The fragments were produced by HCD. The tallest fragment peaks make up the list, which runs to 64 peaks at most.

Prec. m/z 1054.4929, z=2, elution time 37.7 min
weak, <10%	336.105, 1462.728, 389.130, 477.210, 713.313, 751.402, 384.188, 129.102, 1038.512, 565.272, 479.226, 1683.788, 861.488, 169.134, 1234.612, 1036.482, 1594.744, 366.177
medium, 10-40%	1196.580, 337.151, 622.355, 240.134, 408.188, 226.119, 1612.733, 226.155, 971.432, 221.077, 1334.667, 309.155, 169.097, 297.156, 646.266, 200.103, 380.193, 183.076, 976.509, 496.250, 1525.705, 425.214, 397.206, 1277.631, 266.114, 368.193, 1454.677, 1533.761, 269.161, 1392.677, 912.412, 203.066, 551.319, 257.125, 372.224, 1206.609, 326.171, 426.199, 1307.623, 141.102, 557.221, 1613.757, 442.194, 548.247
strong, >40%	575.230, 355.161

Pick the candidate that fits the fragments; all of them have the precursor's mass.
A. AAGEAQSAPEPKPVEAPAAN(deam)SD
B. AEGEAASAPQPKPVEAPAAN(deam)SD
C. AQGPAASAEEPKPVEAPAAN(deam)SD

(C)
b and y ions matched: 11 for A, 10 for B and 18 for C.

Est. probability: 99%
Fragment assignments:
- y6, 575.230
- int(PAAN(deam)), 355.161
- y12, 1196.580
- b4-NH3, 337.151
- int(PKPVEA), 622.355
- int(PAA), 240.134
- b5-NH3, 408.188
- int(GPA), 226.119
- y16, 1612.733
- int(PK), 226.155
- y10, 971.432
- y2, 221.077
- int(PA), 169.097
- int(GPAA), 297.156
- y7, 646.266
- b2, 200.103
- b2-NH3, 183.076
- b6, 496.250
- y15, 1525.705
- b5, 425.214
- int(PVEA), 397.206
- y14, 1454.677
- b16, 1533.761
- b10, 912.412
- y2-H2O, 203.066
- int(PKPVE), 551.319
- b3, 257.125
- a13, 1206.609
- int(PVE), 326.171
- y13-H2O, 1307.623
- int(PA-CO), 141.102
- y6-H2O, 557.221
- int(PAAN(deam)S), 442.194
- y3, 336.105
- b15, 1462.728
- y4-H2O, 389.130
- b7-H2O, 565.272
- b6-NH3, 479.226
- y17, 1683.788
- b13, 1234.612
- y16-H2O, 1594.744